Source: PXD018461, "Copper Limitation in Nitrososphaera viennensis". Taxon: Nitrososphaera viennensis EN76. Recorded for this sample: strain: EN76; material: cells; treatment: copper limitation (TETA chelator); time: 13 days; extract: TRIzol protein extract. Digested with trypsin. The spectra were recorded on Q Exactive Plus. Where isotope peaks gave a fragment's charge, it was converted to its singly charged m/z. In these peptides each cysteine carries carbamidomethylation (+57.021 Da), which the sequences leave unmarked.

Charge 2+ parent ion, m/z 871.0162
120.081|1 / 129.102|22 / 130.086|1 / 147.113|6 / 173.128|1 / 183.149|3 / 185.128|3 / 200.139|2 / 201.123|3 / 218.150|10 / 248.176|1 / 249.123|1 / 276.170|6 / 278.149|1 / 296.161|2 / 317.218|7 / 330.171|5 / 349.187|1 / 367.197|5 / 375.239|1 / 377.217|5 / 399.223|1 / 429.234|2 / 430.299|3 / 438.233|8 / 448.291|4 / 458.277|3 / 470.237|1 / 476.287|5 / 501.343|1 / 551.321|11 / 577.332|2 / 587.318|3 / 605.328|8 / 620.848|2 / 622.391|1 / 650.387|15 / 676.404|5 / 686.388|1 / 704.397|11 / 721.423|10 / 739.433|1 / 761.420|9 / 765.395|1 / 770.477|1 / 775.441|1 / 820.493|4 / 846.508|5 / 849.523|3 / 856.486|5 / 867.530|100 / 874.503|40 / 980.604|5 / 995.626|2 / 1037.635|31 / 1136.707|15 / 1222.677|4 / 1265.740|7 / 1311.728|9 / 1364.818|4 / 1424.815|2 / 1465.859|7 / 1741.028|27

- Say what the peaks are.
  y1 +K = 147.113, y2 +A = 218.150, y3 +V = 317.218, y4 +L = 430.299, y5 +A = 501.343, y8 +PTA = 770.477, y9 +P = 867.530, y10 +I = 980.604, y11 +G = 1037.635, y12 +V = 1136.707, y13 +E = 1265.740, y14 +V = 1364.818, y15 +T = 1465.859, b2 +KF = 276.170, b3 +T = 377.217, b4 +V = 476.287, b5 +E = 605.328, b6 +V = 704.397, b7 +G = 761.420, b8 +I = 874.503, b12^2+ = 620.848, b13 +A = 1311.728, b14 +L = 1424.815, y1-18 = 129.102, y1-17 = 130.086, y2-18 = 200.139, y2-17 = 201.123, y9-18 = 849.523, b4-18 = 458.277, b5-18 = 587.318, b6-18 = 686.388, b8-18 = 856.486, b12-18 = 1222.677, a2 = 248.176, a4 = 448.291, a5 = 577.332, a6 = 676.404, a8 = 846.508, precursor = 1741.028, internal AL = 185.128, internal FT = 249.123, internal PPT-18 = 278.149, internal PPT = 296.161, internal PPTA = 367.197, internal EVGI = 399.223, internal TVEV = 429.234, internal PPTAA = 438.233, internal PPTAAL = 551.321, F immonium = 120.081

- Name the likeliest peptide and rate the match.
  KFTVEVGIPPTAALVAK [99%]

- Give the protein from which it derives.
  Large ribosomal subunit protein uL11 (rpl11p, A0A060HVY1), residues 64 to 80.

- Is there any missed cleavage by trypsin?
  Yes; the enzyme missed 1, after K1.

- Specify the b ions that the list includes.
  b2, b3, b4, b5, b6, b7, b8, b12, b13 and b14.